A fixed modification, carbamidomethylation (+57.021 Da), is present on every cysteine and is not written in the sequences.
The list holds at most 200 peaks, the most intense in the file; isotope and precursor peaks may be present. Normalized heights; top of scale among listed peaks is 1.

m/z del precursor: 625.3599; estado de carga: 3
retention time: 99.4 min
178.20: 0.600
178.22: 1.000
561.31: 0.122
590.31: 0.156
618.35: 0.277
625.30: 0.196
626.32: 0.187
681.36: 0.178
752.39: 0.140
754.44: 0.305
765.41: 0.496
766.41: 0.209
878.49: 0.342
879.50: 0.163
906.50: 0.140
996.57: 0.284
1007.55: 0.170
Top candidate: LDK(+114.04)VLALELFEQITK
Estimated confidence: very likely
Other contenders: n/a
Modified residues: a diglycine remnant of ubiquitin on K3
Formula: C86H144N20O26
Theoretical neutral mass: 1873.0561 Da
Precursor error: +1.0 ppm
Explained intensity: 41%
Bond coverage: 5 of 14
Source protein: Interferon-induced, double-stranded RNA-activated protein kinase (EIF2AK2, P19525)
Residues: 386-400
Annotation: 618.35 -> y_5, 754.44 -> b_6, 765.41 -> y_6, 878.49 -> y_7, 879.50 -> y_7 iso1, 996.57 -> b_8, 1007.55 -> y_8

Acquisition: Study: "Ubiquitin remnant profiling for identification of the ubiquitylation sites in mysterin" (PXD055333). The biological source of the sample is Homo sapiens. Proteins were digested with trypsin. The measurements used Orbitrap Fusion Lumos as the mass spectrometer and HCD for fragmentation.